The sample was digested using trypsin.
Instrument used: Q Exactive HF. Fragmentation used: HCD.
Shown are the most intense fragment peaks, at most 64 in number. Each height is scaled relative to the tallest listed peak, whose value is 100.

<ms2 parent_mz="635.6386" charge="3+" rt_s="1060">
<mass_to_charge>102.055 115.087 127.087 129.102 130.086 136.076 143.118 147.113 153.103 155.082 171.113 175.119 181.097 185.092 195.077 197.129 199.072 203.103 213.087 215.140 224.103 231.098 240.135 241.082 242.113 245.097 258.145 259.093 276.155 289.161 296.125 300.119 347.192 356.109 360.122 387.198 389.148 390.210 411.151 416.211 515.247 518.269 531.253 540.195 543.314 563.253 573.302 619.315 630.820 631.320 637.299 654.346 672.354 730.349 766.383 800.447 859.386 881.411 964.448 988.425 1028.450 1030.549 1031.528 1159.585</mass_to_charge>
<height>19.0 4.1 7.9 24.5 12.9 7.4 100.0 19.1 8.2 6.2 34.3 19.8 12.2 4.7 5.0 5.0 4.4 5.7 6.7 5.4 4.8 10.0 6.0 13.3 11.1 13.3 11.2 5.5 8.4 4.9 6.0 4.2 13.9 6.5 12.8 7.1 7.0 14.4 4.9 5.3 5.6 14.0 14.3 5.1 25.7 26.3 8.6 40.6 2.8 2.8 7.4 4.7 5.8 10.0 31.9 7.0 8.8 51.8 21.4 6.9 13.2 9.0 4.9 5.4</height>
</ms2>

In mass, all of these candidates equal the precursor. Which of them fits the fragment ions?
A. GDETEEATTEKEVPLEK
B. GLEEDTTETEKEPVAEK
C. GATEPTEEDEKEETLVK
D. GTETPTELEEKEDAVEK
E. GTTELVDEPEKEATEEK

The answer is B.

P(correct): 0.99
Fragment ions: 147.113 [y1], 276.155 [y2], 347.192 [y3], 543.314 [y5], 672.354 [y6], 800.447 [y7], 1030.549 [y9], 1159.585 [y10], 630.820 [y11^2], 171.113 [b2], 129.102 [y1-H2O], 130.086 [y1-NH3], 258.145 [y2-H2O], 654.346 [y6-H2O], 730.349 [y13-NH3^2], 859.386 [y15-NH3^2], 153.103 [b2-H2O], 143.118 [a2], 102.055 [imm E], 631.320 [y11^2 M+1]
Likely co-fragmented peptide: SGPM(+15.99)DFTQTNR/2 at m/z 635.28, with 175.119 [y1], 242.113 [b3], 289.161 [y2], 389.148 [b4], 390.210 [y3], 518.269 [y4], 619.315 [y5], 766.383 [y6], 881.411 [y7], 1028.450 [y8]